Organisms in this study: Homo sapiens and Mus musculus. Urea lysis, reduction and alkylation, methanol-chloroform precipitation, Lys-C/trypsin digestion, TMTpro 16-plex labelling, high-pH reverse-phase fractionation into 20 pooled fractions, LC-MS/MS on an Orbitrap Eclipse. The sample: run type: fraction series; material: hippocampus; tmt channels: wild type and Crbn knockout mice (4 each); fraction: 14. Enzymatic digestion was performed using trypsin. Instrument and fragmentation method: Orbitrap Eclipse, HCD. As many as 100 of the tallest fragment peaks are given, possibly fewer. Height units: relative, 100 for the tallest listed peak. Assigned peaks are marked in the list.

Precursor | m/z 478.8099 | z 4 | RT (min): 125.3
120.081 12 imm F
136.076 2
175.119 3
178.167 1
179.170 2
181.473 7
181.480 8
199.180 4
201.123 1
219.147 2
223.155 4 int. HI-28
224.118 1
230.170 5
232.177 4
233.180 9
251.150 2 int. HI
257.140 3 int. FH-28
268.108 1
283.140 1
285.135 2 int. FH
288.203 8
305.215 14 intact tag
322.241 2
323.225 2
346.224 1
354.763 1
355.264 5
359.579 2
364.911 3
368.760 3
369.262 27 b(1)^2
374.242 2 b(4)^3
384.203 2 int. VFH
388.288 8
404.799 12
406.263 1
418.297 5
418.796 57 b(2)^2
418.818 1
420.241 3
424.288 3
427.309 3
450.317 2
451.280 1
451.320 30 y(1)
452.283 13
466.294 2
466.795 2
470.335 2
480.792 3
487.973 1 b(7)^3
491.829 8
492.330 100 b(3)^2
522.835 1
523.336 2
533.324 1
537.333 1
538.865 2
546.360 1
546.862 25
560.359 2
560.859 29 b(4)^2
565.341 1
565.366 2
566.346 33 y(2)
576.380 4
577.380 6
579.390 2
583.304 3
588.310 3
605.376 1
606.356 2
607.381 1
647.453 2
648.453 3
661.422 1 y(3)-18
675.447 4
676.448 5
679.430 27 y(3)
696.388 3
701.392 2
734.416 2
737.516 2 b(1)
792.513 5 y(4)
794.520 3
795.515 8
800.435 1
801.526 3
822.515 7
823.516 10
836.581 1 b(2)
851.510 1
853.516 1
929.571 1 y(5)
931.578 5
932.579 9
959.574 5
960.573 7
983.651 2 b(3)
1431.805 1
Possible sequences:
1. [TMTpro]-K[TMTpro]VFHILDK[TMTpro]	near certain
Chemical formula: C72[13C]21H153N15[15N]6O20
Theoretical neutral mass: 1911.2127 Da
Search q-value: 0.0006
Protein: Parvalbumin alpha (Pvalb, P32848)
Taxon: Mus musculus
Precursor neutral mass: 1911.210 Da
Stretches of unproven order: none